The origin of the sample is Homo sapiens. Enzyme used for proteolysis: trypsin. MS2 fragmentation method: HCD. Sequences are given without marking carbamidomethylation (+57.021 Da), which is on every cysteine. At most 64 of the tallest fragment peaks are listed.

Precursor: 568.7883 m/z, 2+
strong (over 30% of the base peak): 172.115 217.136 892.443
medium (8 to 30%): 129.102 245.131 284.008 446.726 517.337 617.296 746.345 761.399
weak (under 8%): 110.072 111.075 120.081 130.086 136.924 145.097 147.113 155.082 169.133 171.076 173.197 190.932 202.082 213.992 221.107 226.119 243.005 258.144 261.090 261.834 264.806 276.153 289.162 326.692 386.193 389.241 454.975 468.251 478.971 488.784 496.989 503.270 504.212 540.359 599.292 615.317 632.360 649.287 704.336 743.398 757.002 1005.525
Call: MIMQ(deam)DKLEK (99%)
Cleavages seen: 8 of 8 | Residues the ladder does not order: none
Matched peaks:
y1-H2O 129.10
y1-NH3 130.09
y1 147.11
a2 217.14
b2 245.13
y2-H2O 258.14
int. MQ(deam) 261.09
y2 276.15
y3 389.24
y7++ 446.73
y8++ 503.27
int. MQ(deam)DK 504.21
y4 517.34
y5 632.36
y6-H2O 743.40
y6 761.40
y7 892.44
y8 1005.53